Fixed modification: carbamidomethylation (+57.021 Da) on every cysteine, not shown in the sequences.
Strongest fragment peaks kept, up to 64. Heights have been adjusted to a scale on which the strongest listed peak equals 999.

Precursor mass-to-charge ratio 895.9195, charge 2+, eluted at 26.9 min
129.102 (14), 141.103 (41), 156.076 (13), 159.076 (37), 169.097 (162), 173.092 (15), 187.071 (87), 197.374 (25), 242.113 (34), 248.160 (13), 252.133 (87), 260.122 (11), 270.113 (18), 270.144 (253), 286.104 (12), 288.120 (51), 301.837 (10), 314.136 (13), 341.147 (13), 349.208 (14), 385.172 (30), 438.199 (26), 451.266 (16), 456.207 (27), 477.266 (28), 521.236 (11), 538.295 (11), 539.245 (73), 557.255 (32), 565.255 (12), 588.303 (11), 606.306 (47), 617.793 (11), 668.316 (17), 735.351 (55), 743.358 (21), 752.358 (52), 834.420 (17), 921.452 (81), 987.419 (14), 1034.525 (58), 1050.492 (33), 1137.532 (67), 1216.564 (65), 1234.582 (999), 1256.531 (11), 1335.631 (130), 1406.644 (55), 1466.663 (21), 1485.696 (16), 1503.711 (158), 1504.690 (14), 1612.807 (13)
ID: DATPATPSESVEEQTTK (near certain)
Formula: C73H119N19O33
Theoretical neutral mass: 1789.8218 Da
Mass error: +1.5 ppm
Cleavages seen: 14 of 16
Protein: Mitochondrial intermembrane space import and assembly protein 40 (SMACR_05634, A0A8S8ZMG5)
Measured neutral mass: 1789.824 Da
Order taken from the database: D1-A2, T16-K17
Assigned peaks: y1-H2O+ 129.102, int(PA-CO) 141.103, a2+ 159.076, int(PA) 169.097, int(AT) 173.092, b2+ 187.071, y2+ 248.160, int(ATP-H2O) 252.133, a3+ 260.122, int(ATP) 270.144, b3+ 288.120, int(PSE) 314.136, y3+ 349.208, b4+ 385.172, b5-H2O+ 438.199, b5+ 456.207, y4+ 477.266, b6-H2O+ 539.245, b6+ 557.255, y5-H2O+ 588.303, y5+ 606.306, y11++ 617.793, y12++ 668.316, y6+ 735.351, y14-H2O++ 743.358, y14++ 752.358, y7+ 834.420, y8+ 921.452, y9+ 1050.492, y10+ 1137.532, y11-H2O+ 1216.564, y11+ 1234.582, y12+ 1335.631, y14-H2O+ 1485.696, y14+ 1503.711

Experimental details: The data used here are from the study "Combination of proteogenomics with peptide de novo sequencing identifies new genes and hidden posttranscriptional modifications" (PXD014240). The sample derives from Sordaria macrospora. Conditions of this sample: strain: R19027 (wild type); genotype: wild type; genome: PRJNA391581; material: mycelium; time: 7 days; medium: BMM liquid medium; method: trypsin digestion, pH 8. Enzyme used for proteolysis: trypsin.